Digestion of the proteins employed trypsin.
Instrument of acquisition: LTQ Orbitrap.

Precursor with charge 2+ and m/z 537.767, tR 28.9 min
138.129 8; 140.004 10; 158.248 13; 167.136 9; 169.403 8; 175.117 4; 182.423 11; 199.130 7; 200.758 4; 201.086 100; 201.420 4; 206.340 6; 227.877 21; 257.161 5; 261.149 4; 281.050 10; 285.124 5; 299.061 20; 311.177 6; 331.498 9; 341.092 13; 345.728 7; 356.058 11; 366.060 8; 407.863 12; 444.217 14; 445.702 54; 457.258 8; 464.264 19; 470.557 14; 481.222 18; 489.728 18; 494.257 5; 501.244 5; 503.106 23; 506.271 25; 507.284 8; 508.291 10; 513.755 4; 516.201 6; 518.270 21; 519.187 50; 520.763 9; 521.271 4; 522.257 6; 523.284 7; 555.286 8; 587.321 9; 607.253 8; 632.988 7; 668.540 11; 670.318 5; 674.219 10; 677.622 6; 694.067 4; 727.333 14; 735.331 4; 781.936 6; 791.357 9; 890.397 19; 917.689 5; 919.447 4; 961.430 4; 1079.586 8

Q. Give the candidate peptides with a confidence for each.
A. IAYGDGVDKH - 99%

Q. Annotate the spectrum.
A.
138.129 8 ?; 140.004 10 ?; 158.248 13 ?; 167.136 9 ?; 169.403 8 ?; 175.117 4 ?; 182.423 11 ?; 199.130 7 ?; 200.758 4 ?; 201.086 100 ?; 201.420 4 ?; 206.340 6 ?; 227.877 21 ?; 257.161 5 ?; 261.149 4 ?; 281.050 10 ?; 285.124 5 ?; 299.061 20 ?; 311.177 6 ?; 331.498 9 ?; 341.092 13 ?; 345.728 7 ?; 356.058 11 ?; 366.060 8 ?; 407.863 12 ?; 444.217 14 ?; 445.702 54 y8^2; 457.258 8 ?; 464.264 19 ?; 470.557 14 ?; 481.222 18 y9^2; 489.728 18 ?; 494.257 5 ?; 501.244 5 ?; 503.106 23 ?; 506.271 25 ?; 507.284 8 ?; 508.291 10 ?; 513.755 4 ?; 516.201 6 ?; 518.270 21 ?; 519.187 50 ?; 520.763 9 ?; 521.271 4 ?; 522.257 6 ?; 523.284 7 ?; 555.286 8 y5; 587.321 9 ?; 607.253 8 ?; 632.988 7 ?; 668.540 11 ?; 670.318 5 y6; 674.219 10 ?; 677.622 6 ?; 694.067 4 ?; 727.333 14 y7; 735.331 4 ?; 781.936 6 ?; 791.357 9 b8; 890.397 19 y8; 917.689 5 ?; 919.447 4 b9; 961.430 4 y9; 1079.586 8 ?

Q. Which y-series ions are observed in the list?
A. y5, y6, y7, y8 and y9.

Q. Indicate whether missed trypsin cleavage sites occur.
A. Yes, 1: after K9.

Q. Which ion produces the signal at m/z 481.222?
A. m/z: 481.222 | Ion: y9^2 | Description: the last 9 residues (AYGDGVDKH), charge 2+